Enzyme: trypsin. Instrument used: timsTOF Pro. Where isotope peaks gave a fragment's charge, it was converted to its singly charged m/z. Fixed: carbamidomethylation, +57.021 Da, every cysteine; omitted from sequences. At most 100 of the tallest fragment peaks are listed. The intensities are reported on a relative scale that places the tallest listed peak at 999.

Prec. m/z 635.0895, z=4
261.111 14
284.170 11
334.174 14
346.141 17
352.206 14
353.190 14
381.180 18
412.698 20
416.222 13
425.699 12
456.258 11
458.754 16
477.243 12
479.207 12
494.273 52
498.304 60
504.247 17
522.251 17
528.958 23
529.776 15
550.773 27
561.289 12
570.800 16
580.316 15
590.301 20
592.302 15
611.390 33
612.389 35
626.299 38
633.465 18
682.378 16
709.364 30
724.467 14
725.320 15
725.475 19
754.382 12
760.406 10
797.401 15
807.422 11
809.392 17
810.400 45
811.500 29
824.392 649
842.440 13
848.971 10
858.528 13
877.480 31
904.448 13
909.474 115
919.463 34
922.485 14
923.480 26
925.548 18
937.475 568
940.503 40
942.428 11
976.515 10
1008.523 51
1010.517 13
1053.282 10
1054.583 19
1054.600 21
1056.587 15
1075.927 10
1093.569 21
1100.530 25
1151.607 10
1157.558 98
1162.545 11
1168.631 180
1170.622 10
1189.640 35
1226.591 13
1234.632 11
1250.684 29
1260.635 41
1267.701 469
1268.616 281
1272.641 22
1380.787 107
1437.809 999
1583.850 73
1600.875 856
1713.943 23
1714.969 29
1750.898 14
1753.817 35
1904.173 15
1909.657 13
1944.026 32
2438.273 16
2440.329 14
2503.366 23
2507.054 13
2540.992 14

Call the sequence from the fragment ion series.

The neutral mass is 2536.329 Da for the 4+ precursor at m/z 635.0895.

Beginning at water plus a proton (19.018), read the y ions from the C-terminus:
y2 284.170: +265.152 = a gap consistent with H + K
y? 498.304: +214.134 = a gap consistent with L/I + T
y? 611.390: +113.086 = L/I
y? 724.467: +113.077 = L/I
y? 811.500: +87.033 = S
y? 925.548: +114.048 = N
y? 1054.583: +129.035 = E
y? 1168.631: +114.048 = N
y? 1267.701: +99.070 = V
y? 1380.787: +113.086 = L/I
y? 1437.809: +57.022 = G
y? 1600.875: +163.066 = Y
y? 1713.943: +113.068 = L/I
y? 2438.273: +724.330 = a gap, left open
Last y -> MH+ (whole peptide): 99.06 = V

b-ion ladder, read starting at the N-terminus, from a single proton (1.007):
b? 494.273: +493.266 = a gap, left open
b? 709.364: +215.091 = a gap consistent with N + T, or Q + S
b? 824.392: +115.028 = D
b? 937.475: +113.083 = L/I
b? 1100.530: +163.055 = Y
b? 1157.558: +57.028 = G

b 494.273 plus y 2438.273 differs from the neutral mass plus two protons by 394.20 = a gap, left open

Combined: V[gap 394.20][gap 215.091]DLYGLVNENSLL[gap 214.134][gap 265.152]. These steps give only the mass of each gap. Any L could be I.

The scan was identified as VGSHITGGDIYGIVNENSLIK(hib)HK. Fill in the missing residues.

Gap 394.20 -> GSHI (394.196)
Gap 215.091 -> TGG (215.091)
Gap 214.134 -> K(hib) (214.132)
Gap 265.152 -> HK (265.154)
Its calculated mass is 2536.329 Da, and the precursor gives 2536.329.

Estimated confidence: 0.90
Ions assigned: y12 = 1437.809; y13 = 1600.875; b9 = 824.392; b10 = 937.475; y10 = 1267.701; y9 = 1168.631; a10 = 909.474; y11 = 1380.787; b12 = 1157.558; y13-NH3 = 1583.850; y3 = 498.304; b5 = 494.273; b10-H2O = 919.463; y4 = 611.390; b8 = 709.364; y10-NH3 = 1250.684; y6 = 811.500; b11++ = 550.773; b11 = 1100.530; y14 = 1713.943; b9++ = 412.698; y8 = 1054.583; y7 = 925.548; y22 = 2438.273; y11-NH3++ = 682.378; internal-IYG = 334.174; y5 = 724.467; y8+++ = 352.206; y2 = 284.170; y9-NH3 = 1151.607; y14-NH3++ = 848.971